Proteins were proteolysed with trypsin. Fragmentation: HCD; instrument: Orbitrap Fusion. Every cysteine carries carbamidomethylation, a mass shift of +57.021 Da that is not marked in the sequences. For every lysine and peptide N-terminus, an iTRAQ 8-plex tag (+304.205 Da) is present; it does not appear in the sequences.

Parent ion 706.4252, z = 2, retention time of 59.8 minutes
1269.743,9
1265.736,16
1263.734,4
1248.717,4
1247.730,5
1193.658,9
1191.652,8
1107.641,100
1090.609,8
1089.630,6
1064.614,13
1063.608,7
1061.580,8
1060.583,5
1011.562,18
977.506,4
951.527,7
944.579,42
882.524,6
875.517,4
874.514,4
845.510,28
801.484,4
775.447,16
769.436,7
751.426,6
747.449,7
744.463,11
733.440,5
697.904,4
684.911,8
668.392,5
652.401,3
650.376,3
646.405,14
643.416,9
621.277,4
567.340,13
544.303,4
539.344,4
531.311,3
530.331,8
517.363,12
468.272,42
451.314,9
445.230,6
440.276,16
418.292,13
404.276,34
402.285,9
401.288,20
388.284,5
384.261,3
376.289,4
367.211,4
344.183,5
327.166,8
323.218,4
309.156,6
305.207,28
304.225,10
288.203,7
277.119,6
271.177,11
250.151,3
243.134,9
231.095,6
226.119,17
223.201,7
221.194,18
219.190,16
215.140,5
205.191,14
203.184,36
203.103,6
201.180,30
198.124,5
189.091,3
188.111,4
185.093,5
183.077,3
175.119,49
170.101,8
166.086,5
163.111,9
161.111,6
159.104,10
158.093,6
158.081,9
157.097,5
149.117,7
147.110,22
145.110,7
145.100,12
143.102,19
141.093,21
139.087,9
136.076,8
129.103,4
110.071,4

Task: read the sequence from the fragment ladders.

The uncharged mass of the precursor at m/z 706.4252 (2+) is 1410.836 Da.

y ions read from the C-terminal end; the starting point is water plus a proton (19.018):
y1 175.119: +156.101 = R
y2 288.203: +113.084 = L/I
y3 401.288: +113.085 = L/I
y4 530.331: +129.043 = E
y5 643.416: +113.085 = L/I
y6 744.463: +101.047 = T
y7 845.510: +101.047 = T
y8 944.579: +99.069 = V
From the final y ion to the whole peptide (MH+): 467.26 = Y with the terminal +304.21

b series read N-terminus first; origin at a proton (1.007):
b1 468.272: +467.265 = Y with the terminal +304.21
b2 567.340: +99.068 = V
b3 668.392: +101.052 = T
b4 769.436: +101.044 = T
b5 882.524: +113.088 = L/I
b6 1011.562: +129.038 = E
MH+ minus water minus the last b ion: 382.27 = a stretch of undetermined residues

The spectrum matches YVTTLEILR, whose calculated mass is 1410.839 Da. The ladders do not distinguish L from I.

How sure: near certain
Matched peaks:
- imm. Y, 136.08
- y1-NH3, 158.09
- y1, 175.12
- y2-NH3, 271.18
- y2, 288.20
- internal TLE, 344.18
- y3-NH3, 384.26
- y3, 401.29
- internal TTLE, 445.23
- b1, 468.27
- y4, 530.33
- b2, 567.34
- y5, 643.42
- b3-H2O, 650.38
- b3, 668.39
- y6, 744.46
- b4-H2O, 751.43
- b4, 769.44
- y7, 845.51
- b5, 882.52
- y8, 944.58
- b6, 1011.56